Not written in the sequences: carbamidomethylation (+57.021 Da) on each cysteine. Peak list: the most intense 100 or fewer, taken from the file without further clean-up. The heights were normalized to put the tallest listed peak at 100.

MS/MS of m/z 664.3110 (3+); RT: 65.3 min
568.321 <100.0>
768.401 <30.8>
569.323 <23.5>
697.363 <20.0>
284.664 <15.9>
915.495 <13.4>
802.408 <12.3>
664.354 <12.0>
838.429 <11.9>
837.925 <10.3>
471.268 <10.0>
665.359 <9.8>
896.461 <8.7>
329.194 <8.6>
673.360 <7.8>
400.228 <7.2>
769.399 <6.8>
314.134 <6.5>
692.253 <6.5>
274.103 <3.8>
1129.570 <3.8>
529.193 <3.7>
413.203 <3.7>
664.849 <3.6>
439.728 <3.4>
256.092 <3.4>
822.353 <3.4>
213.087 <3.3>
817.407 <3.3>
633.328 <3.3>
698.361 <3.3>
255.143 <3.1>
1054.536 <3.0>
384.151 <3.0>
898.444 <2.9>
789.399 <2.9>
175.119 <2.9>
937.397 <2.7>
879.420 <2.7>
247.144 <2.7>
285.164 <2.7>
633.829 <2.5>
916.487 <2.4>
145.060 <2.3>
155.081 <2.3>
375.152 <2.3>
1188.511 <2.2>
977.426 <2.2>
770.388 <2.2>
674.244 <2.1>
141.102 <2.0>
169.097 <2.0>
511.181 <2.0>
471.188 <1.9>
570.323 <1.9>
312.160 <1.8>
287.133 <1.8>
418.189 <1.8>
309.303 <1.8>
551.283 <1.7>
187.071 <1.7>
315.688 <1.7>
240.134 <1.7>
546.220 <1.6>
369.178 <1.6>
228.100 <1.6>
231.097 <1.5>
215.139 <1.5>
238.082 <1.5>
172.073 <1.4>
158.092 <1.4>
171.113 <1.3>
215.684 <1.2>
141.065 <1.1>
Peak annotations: 175.12 -> y1, 329.19 -> y3, 400.23 -> y4, 471.27 -> y5, 568.32 -> y6, 284.66 -> y6^2, 697.36 -> y7, 768.40 -> y8, 896.46 -> y9, 1054.54 -> y11, 145.06 -> b2, 274.10 -> b3, 375.15 -> b4, 546.22 -> b6, 937.40 -> b9, 158.09 -> y1-NH3, 255.14 -> y2-NH3, 439.73 -> y9-H2O^2, 256.09 -> b3-H2O, 471.19 -> b5-H2O, 529.19 -> b6-NH3, 692.25 -> b7-NH3, 141.10 -> int. PA-CO, 155.08 -> int. GP, 169.10 -> int. PA, 172.07 -> int. NG, 187.07 -> int. GE, 213.09 -> int. ET-H2O, 231.10 -> int. ET, 240.13 -> int. PAA, 287.13 -> int. GTQ, 369.18 -> int. AEPA, 285.16 -> y6^2 M+1, 569.32 -> y6 M+1, 570.32 -> y6 M+2, 698.36 -> y7 M+1, 769.40 -> y8 M+1
Likeliest peptide: SGETNGYLDGTQAEPAAGPR
Reliability: 99%
Chemical formula: C82H127N25O33
Precursor mass error: +4.2 ppm
Bonds covered: 13 of 19
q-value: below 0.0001
Source protein: Neutral amino acid transporter A (Slc1a4, O35874)
Neutral mass: 1989.911 Da

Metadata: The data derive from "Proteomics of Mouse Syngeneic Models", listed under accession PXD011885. The sample was taken from Mus musculus. Sample details: strain: LLCsr; tumor type: lung cancer; extract: membrane-enriched fraction. The peptides come from proteins digested with trypsin. MS2 spectra: HCD, acquired on Q Exactive.